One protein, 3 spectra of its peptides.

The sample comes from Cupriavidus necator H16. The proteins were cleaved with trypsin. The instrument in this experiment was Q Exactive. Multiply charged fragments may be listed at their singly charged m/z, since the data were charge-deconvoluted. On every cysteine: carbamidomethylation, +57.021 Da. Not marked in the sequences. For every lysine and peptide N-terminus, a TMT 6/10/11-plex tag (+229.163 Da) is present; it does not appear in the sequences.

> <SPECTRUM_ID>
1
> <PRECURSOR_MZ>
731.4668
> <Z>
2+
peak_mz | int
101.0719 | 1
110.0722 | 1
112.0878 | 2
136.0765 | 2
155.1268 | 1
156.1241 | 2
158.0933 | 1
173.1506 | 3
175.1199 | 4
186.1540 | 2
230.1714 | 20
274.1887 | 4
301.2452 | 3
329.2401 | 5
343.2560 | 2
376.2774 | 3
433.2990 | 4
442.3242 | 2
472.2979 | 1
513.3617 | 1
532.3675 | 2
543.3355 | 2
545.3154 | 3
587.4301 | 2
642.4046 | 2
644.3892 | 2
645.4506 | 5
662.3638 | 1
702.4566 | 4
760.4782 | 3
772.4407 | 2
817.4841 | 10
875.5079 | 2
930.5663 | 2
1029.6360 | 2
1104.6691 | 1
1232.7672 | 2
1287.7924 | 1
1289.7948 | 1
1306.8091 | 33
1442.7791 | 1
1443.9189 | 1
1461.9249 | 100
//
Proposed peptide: KDDIVGK, probability 0.99
Peak assignments:
intact tag 230.1714
y1 376.2774
y2 433.2990
y3 532.3675
b1 587.4301
y4 645.4506
b2 702.4566
y5 760.4782
b3 817.4841
y6 875.5079
b4 930.5663
b5 1029.6360
precursor 1461.9249

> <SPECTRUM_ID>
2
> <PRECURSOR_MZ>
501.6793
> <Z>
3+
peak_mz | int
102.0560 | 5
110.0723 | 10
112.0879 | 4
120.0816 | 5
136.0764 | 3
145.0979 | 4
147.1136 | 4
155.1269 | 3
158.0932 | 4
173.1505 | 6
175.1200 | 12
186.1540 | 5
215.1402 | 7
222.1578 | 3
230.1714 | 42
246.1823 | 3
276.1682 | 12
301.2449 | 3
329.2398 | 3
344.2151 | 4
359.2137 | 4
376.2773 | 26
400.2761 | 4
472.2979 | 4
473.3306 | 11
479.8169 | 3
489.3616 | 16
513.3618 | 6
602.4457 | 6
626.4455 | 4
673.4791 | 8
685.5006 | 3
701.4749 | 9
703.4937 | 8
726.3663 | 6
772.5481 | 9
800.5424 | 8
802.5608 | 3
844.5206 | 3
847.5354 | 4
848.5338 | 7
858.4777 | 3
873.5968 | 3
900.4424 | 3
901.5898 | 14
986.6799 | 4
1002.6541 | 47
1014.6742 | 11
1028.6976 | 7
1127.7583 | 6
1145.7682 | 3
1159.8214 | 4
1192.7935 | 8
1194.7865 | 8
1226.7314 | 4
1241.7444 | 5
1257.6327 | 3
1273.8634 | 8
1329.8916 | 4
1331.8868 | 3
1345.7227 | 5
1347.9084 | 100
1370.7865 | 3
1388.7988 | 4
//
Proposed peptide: NKVTLLK, probability 0.99
Peak assignments:
intact tag 230.1714
b1 344.2151
y1 376.2773
y2 489.3616
y3 602.4457
a2 673.4791
b2 701.4749
y4 703.4937
a3 772.5481
b3 800.5424
y5 802.5608
a4 873.5968
b4 901.5898
a5 986.6799
b5 1014.6742
b6 1127.7583
y6 1159.8214

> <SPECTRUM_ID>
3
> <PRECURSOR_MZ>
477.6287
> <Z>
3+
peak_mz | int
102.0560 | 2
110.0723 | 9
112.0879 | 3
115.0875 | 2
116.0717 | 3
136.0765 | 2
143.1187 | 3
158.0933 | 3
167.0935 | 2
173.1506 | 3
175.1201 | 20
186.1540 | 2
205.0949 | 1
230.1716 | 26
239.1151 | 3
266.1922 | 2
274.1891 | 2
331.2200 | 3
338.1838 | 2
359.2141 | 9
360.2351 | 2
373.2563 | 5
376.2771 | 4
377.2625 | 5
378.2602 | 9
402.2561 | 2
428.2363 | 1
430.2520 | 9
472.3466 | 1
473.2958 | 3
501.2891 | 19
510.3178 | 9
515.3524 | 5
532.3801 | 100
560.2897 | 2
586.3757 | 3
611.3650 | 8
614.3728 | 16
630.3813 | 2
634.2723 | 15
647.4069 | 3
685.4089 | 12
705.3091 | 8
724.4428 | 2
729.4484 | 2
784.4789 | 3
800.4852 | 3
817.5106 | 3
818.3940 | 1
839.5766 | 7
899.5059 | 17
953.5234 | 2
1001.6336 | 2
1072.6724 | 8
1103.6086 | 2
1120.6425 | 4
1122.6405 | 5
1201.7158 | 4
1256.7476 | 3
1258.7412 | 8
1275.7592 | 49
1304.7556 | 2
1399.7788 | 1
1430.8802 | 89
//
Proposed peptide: EAALAVDKR, probability 0.99
Peak assignments:
imm. E 102.0560
imm. R-NH3 112.0879
y1-NH3 158.0933
y1 175.1201
intact tag 230.1716
a1 331.2200
b1 359.2141
a2 402.2561
b2 430.2520
a3 473.2958
b3 501.2891
y2-NH3 515.3524
y2 532.3801
a4 586.3757
b4 614.3728
y3-NH3 630.3813
y3 647.4069
b5 685.4089
y4-NH3 729.4484
b6 784.4789
y5-NH3 800.4852
y5 817.5106
b7 899.5059
y7 1001.6336
y8 1072.6724
precursor 1430.8802

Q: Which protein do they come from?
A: Dihydrolipoyl dehydrogenase (odhL, P52992).

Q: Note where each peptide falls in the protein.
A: KDDIVGK (97-103), NKVTLLK (115-121), EAALAVDKR (462-470).

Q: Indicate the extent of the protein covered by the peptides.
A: Out of 474 residues, 23; that is 5%.